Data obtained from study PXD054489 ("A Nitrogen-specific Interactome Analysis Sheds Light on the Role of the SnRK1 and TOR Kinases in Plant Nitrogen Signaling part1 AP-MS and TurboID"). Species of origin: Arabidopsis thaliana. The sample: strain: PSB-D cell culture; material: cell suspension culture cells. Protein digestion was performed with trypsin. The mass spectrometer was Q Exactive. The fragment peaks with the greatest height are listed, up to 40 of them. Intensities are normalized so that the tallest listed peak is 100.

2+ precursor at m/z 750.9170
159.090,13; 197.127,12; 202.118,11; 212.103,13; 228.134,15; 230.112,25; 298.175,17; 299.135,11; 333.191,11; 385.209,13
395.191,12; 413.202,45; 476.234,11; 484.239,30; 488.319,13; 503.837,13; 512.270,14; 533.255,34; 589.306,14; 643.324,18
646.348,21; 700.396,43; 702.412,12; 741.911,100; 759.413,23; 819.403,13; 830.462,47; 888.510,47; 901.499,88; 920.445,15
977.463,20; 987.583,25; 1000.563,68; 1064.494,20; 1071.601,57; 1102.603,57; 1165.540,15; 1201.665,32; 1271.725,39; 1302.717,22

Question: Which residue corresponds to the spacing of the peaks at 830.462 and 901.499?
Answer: Gap of 71.037 observed, consistent with residue mass 71.037 for alanine (A).

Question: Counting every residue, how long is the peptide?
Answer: Number of residues: 15.

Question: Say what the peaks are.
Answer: 476.234 [y4], 533.255 [y5 +G], 646.348 [y6 +L], 759.413 [y7 +L], 830.462 [y8 +A], 901.499 [y9 +A], 1000.563 [y10 +V], 1071.601 [y11 +A], 1271.725 [y13 +SL], 230.112 [b2 +QT], 212.103 [b2-H2O], 299.135 [b3-H2O], 413.202 [b4-NH3], 484.239 [b5-NH3], 202.118 [a2], 741.911 [precursor-H2O++]

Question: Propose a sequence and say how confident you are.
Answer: QTSLAVAALLGAEEK
Assignment confidence: almost certain
Runners-up: none
Likely interfering peptide: VPTVDVSVVDLTVR/2 at m/z 749.93, with 197.127 [b2], 298.175 [b3], 488.319 [y4], 512.270 [b5], 702.412 [y6], 888.510 [y8], 987.583 [y9], 1102.603 [y10], 1302.717 [y12]